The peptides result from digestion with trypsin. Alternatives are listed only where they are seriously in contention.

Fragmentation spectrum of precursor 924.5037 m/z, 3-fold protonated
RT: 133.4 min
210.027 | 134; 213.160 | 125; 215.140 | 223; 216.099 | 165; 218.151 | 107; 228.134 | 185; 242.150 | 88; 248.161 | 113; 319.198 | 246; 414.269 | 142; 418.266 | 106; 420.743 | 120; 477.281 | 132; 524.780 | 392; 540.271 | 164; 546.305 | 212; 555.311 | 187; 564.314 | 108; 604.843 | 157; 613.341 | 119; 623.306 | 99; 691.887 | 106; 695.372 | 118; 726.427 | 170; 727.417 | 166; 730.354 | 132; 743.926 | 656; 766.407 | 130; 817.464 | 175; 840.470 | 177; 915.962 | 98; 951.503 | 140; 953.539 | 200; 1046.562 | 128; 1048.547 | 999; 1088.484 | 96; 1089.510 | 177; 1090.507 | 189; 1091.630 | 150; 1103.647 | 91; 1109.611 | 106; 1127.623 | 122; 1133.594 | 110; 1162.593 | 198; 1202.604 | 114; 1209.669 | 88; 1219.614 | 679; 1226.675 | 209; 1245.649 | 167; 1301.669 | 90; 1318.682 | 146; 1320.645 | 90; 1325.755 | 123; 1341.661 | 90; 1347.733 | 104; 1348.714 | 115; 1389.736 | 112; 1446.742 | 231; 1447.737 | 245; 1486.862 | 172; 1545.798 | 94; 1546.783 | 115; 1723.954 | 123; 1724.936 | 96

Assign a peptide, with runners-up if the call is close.
QRSGAIINLSSVVGAVGNPGQANYVATK - 90%

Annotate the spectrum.
1048.55 = y_10, 1219.61 = y_12, 524.78 = y_10 2+, 319.20 = y_3, 1447.74 = y_15 M+1, 1446.74 = y_15, 1226.68 = b_12, 953.54 = b_9, 1162.59 = y_11, 555.31 = b_11-H2O 2+, 228.13 = int IN, 840.47 = b_8, 726.43 = b_7, 727.42 = b_15 2+, 216.10 = int SGA, 604.84 = b_12-H2O 2+, 1318.68 = y_13, 951.50 = y_9, 477.28 = b_9 2+, 766.41 = y_7, 1325.76 = b_13, 1723.95 = b_18, 1127.62 = b_11, 420.74 = b_8 2+, 613.34 = b_6, 695.37 = y_6, 248.16 = y_2, 1389.74 = y_14, 564.31 = b_11 2+, 691.89 = b_14 2+, 1109.61 = b_11-H2O, 418.27 = y_4, 1545.80 = y_16, 1301.67 = y_13-NH3, 242.15 = int GAI, 1209.67 = b_12-NH3

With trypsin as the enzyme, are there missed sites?
n = 1; after R2.

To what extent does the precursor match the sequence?
Error in ppm: +6.0 (calculated m/z 924.4981).

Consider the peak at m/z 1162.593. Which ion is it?
The peak at m/z 1162.593 belongs to y_11, i.e. the last 11 residues (NPGQANYVATK), charge 1+.